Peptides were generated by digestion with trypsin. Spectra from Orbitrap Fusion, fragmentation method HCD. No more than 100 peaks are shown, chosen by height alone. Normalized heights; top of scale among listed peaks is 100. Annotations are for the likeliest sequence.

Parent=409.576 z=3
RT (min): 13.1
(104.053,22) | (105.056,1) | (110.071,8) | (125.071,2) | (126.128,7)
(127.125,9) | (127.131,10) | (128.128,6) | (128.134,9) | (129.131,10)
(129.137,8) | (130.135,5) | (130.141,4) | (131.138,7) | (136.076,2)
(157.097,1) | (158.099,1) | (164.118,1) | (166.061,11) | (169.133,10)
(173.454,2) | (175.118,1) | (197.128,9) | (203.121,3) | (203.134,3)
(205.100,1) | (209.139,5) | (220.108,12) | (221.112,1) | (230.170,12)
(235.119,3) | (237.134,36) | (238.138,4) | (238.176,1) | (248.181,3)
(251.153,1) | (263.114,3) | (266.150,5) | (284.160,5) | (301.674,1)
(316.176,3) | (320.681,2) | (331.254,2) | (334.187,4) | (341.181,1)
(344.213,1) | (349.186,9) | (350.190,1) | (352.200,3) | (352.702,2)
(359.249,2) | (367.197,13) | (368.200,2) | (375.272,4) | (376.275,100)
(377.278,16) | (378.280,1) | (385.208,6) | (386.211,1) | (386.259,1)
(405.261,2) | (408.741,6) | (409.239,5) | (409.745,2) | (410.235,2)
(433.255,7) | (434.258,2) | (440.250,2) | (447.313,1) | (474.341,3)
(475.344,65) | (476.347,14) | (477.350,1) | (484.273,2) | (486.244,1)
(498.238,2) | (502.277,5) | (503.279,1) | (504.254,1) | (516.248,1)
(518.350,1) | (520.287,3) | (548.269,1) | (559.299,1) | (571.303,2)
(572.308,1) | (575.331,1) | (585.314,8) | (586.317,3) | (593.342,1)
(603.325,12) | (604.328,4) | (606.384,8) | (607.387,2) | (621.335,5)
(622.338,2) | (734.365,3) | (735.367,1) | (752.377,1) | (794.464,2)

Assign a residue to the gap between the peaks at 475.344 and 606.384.
gap=131.040; residue=methionine (M); residue mass=131.040

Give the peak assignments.
376.275 [y1 +K[TMT6plex]], 475.344 [y2 +V], 238.176 [y2²⁺], 606.384 [y3 +M], 794.464 [y5 +ST], 237.134 [b2 +VH], 334.187 [b3 +P], 433.255 [b4 +V], 520.287 [b5 +S], 621.335 [b6 +T], 752.377 [b7 +M], 359.249 [y1-NH3], 316.176 [b3-H2O], 502.277 [b5-H2O], 603.325 [b6-H2O], 734.365 [b7-H2O], 209.139 [a2], 405.261 [a4], 593.342 [a6], 169.133 [PV-CO internal], 197.128 [PV internal], 235.119 [HP internal], 266.150 [PVS-H2O internal], 284.160 [PVS internal], 385.208 [PVST internal], 516.248 [PVSTM internal], 104.053 [M immonium], 110.071 [H immonium], 230.170 [tag ion], 126.128 [reporter], 127.125 [reporter], 127.131 [reporter], 128.128 [reporter], 128.134 [reporter], 129.131 [reporter], 129.137 [reporter], 130.135 [reporter], 130.141 [reporter], 131.138 [reporter], 105.056 [M immonium 13C], 238.138 [b2 13C], 377.278 [y1 13C], 378.280 [y1 13C2], 386.211 [PVST internal 13C], 434.258 [b4 13C], 476.347 [y2 13C], 477.350 [y2 13C2], 503.279 [b5-H2O 13C], 604.328 [b6-H2O 13C], 607.387 [y3 13C], 622.338 [b6 13C], 735.367 [b7-H2O 13C]

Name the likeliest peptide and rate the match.
VHPVSTMVK[TMT6plex], 99%

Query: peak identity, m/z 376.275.
Assignment for m/z 376.275: y1, i.e. the last residue (K), charge 1+.

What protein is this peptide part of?
L-lactate dehydrogenase C chain (LDHC, P07864), residues 270 to 278.

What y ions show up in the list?
y1, y2, y3 and y5.

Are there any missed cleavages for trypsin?
No missed cleavages.